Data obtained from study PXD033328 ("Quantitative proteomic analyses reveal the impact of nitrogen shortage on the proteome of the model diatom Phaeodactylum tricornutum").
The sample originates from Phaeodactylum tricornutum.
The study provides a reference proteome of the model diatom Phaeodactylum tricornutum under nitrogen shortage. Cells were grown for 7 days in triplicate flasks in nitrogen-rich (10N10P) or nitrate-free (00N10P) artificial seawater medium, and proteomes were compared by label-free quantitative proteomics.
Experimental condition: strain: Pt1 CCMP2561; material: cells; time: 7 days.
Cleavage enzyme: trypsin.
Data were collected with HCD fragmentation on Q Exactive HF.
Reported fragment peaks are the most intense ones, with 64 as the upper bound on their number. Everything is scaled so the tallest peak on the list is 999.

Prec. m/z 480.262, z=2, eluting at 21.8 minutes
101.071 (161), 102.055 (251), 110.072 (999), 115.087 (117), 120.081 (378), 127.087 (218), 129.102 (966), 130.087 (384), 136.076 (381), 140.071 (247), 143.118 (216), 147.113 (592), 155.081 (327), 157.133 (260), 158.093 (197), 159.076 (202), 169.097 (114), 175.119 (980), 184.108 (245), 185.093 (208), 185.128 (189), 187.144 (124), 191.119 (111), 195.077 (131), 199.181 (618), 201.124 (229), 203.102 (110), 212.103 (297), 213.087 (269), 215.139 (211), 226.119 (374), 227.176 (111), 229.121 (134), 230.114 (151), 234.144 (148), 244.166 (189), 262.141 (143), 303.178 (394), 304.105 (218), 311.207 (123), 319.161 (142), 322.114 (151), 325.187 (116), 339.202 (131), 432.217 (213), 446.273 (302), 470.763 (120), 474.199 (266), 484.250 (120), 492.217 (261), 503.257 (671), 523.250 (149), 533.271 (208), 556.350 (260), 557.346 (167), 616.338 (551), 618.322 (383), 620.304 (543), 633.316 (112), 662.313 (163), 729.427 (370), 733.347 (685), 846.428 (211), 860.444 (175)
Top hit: LLDGDTVAR (prob. 99%)
Modifications: none
Bond coverage: 5 of 8
Protein: CRAL-TRIO domain-containing protein (PHATRDRAFT_44341, B7FTS0)
Organism: Phaeodactylum tricornutum
Neutral mass: 958.509 Da
Residues the ladder does not order: G4-D5, T6-A8
What each peak is: 158.09 [y1-17] | 175.12 [y1] | 199.18 [a2] | 227.18 [b2] | 446.27 [y4] | 618.32 [y6] | 733.35 [y7] | 846.43 [y8]